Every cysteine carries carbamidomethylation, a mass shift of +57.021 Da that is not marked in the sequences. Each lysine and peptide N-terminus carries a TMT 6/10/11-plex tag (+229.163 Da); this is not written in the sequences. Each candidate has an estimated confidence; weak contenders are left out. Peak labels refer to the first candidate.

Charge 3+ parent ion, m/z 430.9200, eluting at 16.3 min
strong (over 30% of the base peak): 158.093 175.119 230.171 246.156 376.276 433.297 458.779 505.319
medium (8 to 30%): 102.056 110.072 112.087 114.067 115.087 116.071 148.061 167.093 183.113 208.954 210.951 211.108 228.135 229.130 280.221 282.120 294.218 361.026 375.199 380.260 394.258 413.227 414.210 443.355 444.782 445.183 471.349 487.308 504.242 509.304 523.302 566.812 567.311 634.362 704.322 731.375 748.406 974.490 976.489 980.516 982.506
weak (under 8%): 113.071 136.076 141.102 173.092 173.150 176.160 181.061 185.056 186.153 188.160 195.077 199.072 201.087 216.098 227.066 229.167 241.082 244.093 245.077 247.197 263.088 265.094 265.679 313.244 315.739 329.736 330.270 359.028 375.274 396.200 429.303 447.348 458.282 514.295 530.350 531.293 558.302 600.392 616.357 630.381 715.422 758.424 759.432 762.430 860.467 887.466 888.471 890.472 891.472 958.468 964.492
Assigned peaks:
mz,ion
175.12,y1 +R
246.16,y2 +A
375.20,y3 +E
504.24,y4 +E
704.32,y6 +AE
294.22,b1 2+ +K
329.74,b2 2+ +A
394.26,b3 2+ +E
458.78,b4 2+ +E
523.30,b5 2+ +E
158.09,y1-NH3
229.13,y2-NH3
514.30,b5-H2O 2+
102.06,imm(E)
112.09,imm(R-NH3)
230.17,whole tag
Suggested sequence: KAEEEAR (confident, 99%)
Modified residues: only the fixed ones
Chemical formula: C49[13C]8H97N13[15N]2O18
Explained intensity: 35%
Backbone bonds with an ion: 6 of 6
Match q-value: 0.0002
From protein: Nexilin (Nexn, Q7TPW1)
Location: 259-265
Organism: Mus musculus

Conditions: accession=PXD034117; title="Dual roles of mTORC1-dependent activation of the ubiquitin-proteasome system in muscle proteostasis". Sample organism: Mus musculus. Sample details: material: skeletal muscle. Cleavage enzyme: trypsin. Which instrument? Q Exactive HF.